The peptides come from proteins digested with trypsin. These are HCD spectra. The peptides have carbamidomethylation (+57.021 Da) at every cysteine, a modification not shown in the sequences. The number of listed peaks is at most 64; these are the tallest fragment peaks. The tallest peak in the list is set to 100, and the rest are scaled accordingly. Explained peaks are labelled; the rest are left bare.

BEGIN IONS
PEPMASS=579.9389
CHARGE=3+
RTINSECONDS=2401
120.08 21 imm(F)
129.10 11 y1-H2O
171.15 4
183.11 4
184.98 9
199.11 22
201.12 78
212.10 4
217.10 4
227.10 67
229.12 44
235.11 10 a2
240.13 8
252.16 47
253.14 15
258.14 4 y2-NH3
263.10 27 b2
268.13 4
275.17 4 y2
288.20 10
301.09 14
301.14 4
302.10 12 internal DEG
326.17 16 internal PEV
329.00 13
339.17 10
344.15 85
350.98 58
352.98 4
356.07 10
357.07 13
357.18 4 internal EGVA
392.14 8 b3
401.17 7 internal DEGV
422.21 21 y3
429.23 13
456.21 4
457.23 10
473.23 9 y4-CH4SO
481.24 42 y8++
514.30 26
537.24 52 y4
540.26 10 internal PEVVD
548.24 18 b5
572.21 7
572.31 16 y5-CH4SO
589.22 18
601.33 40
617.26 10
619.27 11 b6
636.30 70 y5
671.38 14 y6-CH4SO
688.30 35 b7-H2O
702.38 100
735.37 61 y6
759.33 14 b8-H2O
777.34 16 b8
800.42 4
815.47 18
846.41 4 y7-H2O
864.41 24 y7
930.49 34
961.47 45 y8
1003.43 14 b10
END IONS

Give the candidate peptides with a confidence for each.
FDEGVASAPEVVDM(+15.99)QK (99%)

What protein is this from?
Activating signal cointegrator 1 complex subunit 2 (ASCC2, Q9H1I8), residues 102 to 117.